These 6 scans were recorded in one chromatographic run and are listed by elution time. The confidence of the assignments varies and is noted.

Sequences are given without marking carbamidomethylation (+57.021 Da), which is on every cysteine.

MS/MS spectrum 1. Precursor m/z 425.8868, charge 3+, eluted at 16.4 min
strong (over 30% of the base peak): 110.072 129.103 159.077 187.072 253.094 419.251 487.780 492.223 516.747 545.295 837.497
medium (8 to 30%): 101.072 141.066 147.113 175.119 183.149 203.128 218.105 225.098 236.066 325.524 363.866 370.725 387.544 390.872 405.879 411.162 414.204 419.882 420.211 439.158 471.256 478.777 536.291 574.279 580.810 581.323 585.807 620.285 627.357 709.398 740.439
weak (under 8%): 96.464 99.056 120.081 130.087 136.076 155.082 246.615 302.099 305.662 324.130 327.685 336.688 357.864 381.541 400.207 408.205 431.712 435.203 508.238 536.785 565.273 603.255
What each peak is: 147.113 is y1 +K | 627.357 is y6 | 740.439 is y7 +I | 370.725 is y7^2 | 837.497 is y8 +P | 419.251 is y8^2 | 487.780 is y9^2 +H | 325.524 is y9^3 | 545.295 is y10^2 +D | 363.866 is y10^3 | 580.810 is y11^2 +A | 387.544 is y11^3 | 187.072 is b2 +DA | 302.099 is b3 +D | 439.158 is b4 +H | 431.712 is b8^2 | 516.747 is b10^2 +P[+15.9949]G | 565.273 is b11^2 +P | 129.103 is y1-H2O | 130.087 is y1-NH3 | 536.291 is y10-H2O^2 | 536.785 is y10-NH3^2 | 508.238 is b10-NH3^2 | 159.077 is a2 | 411.162 is a4 | 419.882 is precursor-H2O^3 | 420.211 is precursor-NH3^3 | 155.082 is internal-GP | 225.098 is internal-DH-CO | 253.094 is internal-DH | 324.130 is internal-ADH | 110.072 is immonium H
Ranked matches:
1. DADHPIGRP[+15.9949]GPK [70%]

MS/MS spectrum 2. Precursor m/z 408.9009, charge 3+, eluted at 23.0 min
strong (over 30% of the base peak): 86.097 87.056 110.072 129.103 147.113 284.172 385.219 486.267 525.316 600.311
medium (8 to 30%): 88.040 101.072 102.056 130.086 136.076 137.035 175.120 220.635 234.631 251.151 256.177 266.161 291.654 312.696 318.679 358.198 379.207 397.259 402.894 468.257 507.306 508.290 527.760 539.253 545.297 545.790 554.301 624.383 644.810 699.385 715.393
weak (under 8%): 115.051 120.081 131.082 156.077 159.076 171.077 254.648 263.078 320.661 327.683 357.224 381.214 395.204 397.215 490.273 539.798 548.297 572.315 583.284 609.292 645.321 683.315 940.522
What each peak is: 147.113 is y1 +K | 284.172 is y2 +H | 397.259 is y3 +L | 525.316 is y4 +Q | 624.383 is y5 +V | 312.696 is y5^2 | 256.177 is b2 +RV | 385.219 is b3 +E | 486.267 is b4 +T | 600.311 is b5 +N | 699.385 is b6 +V | 940.522 is b8 +QL | 129.103 is y1-H2O | 130.086 is y1-NH3 | 266.161 is y2-H2O | 507.306 is y4-H2O | 508.290 is y4-NH3 | 254.648 is y4-NH3^2 | 468.257 is b4-H2O | 234.631 is b4-H2O^2 | 583.284 is b5-NH3 | 291.654 is b5-H2O^2 | 357.224 is a3 | 572.315 is a5 | 402.894 is precursor-NH3^3 | 251.151 is internal-LH | 379.207 is internal-QLH | 86.097 is immonium L/I | 87.056 is immonium N | 101.072 is immonium Q | 102.056 is immonium E | 110.072 is immonium H
Ranked matches:
1. RVETNVQLHK isolated at M+1 [99%]
Chemical formula: C52H90N18O16 | Intensity explained: 75% | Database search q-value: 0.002 | Species: Pristionchus pacificus

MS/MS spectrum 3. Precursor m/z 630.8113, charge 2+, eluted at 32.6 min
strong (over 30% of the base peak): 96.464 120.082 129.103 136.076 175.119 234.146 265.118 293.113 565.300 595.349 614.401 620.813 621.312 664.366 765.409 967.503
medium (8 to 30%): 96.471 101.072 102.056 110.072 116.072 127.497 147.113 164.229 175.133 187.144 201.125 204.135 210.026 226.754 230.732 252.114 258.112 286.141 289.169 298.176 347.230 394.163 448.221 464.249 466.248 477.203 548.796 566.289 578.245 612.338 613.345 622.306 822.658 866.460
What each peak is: 175.119 is y1 +R | 464.249 is y4 +TST | 565.300 is y5 +T | 664.366 is y6 +V | 765.409 is y7 +T | 866.460 is y8 +T | 967.503 is y9 +T | 293.113 is b2 +YE | 394.163 is b3 +T | 477.203 is b4-H2O | 578.245 is b5-H2O | 265.118 is a2 | 621.312 is precursor-H2O^2 | 201.125 is internal-TV | 102.056 is immonium E | 136.076 is immonium Y
Ranked matches:
1. YETTTVTTSTR isolated at M+1 [99%]
Chemical formula: C52H86N14O22 | Intensity explained: 43% | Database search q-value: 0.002 | Species: Pristionchus pacificus

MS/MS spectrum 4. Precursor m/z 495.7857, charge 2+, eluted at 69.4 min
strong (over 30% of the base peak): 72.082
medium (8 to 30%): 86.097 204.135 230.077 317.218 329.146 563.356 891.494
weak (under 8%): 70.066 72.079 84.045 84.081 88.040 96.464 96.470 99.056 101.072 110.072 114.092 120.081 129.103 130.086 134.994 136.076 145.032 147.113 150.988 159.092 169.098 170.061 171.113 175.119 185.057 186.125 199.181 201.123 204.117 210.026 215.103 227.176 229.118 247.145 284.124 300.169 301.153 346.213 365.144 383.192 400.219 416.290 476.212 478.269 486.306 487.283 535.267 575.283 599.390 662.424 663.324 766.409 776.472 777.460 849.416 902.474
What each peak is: 147.113 is y1 +K | 204.135 is y2 +G | 317.218 is y3 +I | 416.290 is y4 +V | 563.356 is y5 +F | 662.424 is y6 +V | 776.472 is y7 +N | 891.494 is y8 +N[+0.9840] | 215.103 is b2 +VN[+0.9840] | 329.146 is b3 +N | 575.283 is b5 +VF | 129.103 is y1-H2O | 130.086 is y1-NH3 | 186.125 is y2-H2O | 301.153 is a3 | 171.113 is internal-IG | 230.077 is internal-N[+0.9840]N | 247.145 is internal-VF | 346.213 is internal-VFV | 476.212 is internal-N[+0.9840]NVF | 72.082 is immonium V | 84.081 is immonium K-NH3 | 86.097 is immonium L/I | 120.081 is immonium F
Ranked matches:
1. VN[+0.9840]NVFVIGK [99%]
Chemical formula: C46H75N11O13 | Intensity explained: 71% | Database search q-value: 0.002

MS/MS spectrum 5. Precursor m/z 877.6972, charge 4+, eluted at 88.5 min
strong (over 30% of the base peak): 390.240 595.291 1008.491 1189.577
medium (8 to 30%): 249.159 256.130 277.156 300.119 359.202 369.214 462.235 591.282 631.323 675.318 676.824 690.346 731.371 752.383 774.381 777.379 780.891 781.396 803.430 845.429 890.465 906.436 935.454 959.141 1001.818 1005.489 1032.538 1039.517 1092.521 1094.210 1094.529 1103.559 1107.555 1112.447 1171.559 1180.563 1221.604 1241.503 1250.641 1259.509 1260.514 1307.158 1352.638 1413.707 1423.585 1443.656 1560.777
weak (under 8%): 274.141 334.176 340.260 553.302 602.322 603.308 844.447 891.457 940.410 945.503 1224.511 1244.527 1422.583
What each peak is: 675.318 is y5 | 774.381 is y6 +V | 845.429 is y7 +A | 1008.491 is y8 +Y | 1107.555 is y9 +V | 752.383 is y13^2 | 1560.777 is y14 +G | 780.891 is y14^2 | 906.436 is y25^3 | 935.454 is y26^3 +S | 959.141 is y27^3 +A | 1001.818 is y29^3 +GA | 1039.517 is y30^3 +L | 390.240 is b3 +LLY | 602.322 is y10-NH3^2 | 1171.559 is y21-NH3^2 | 334.176 is internal-YLG | 781.396 is y14^2 isotope
Ranked matches:
1. LLYLGAASGTTVSHCSDLVGPEGLVYAVEFSHR isolated at M+2 [90%]
Chemical formula: C156H241N41O49S | Intensity explained: 29% | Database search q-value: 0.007 | Species: Pristionchus pacificus

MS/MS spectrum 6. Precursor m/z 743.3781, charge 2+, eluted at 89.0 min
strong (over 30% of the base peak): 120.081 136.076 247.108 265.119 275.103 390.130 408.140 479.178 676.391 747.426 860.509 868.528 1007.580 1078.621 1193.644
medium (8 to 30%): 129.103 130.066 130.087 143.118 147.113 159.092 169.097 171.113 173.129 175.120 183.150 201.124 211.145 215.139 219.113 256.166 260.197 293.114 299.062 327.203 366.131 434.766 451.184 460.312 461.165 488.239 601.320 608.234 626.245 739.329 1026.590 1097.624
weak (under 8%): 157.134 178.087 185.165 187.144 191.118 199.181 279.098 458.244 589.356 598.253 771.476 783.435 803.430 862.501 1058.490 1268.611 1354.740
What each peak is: 147.113 is y1 +K | 260.197 is y2 +I | 460.312 is y4 +SL | 589.356 is y5 +E | 676.391 is y6 +S | 747.426 is y7 +A | 860.509 is y8 +I | 1007.580 is y9 +F | 1078.621 is y10 +A | 1193.644 is y11 +D | 293.114 is b2 +[+42.0106]-SY | 408.140 is b3 +D | 479.178 is b4 +A | 626.245 is b5 +F | 739.329 is b6 +I | 129.103 is y1-H2O | 130.087 is y1-NH3 | 275.103 is b2-H2O | 390.130 is b3-H2O | 461.165 is b4-H2O | 608.234 is b5-H2O | 265.119 is a2 | 451.184 is a4 | 598.253 is a5 | 173.129 is internal-SL-CO | 191.118 is internal-AF-CO | 201.124 is internal-SL | 219.113 is internal-AF | 279.098 is internal-YD | 120.081 is immonium F | 136.076 is immonium Y
Ranked matches:
1. [+42.0106]-SYDAFIASESLIK [40%]
2. [+42.0106]-SYDAFLASESLIK [40%]
These differ only by I and L, which have the same mass.

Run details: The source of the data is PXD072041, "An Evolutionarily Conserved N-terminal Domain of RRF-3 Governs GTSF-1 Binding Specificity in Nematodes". Organisms in this study: Caenorhabditis briggsae and Pristionchus pacificus. Sample conditions: material: whole animals (gravid adults); genotype: wild type; treatment: IgG control (rabbit IgG); time: adult; extract: immunoprecipitation. Digestion was done with trypsin. Instrument = Q Exactive Plus; fragmentation = HCD.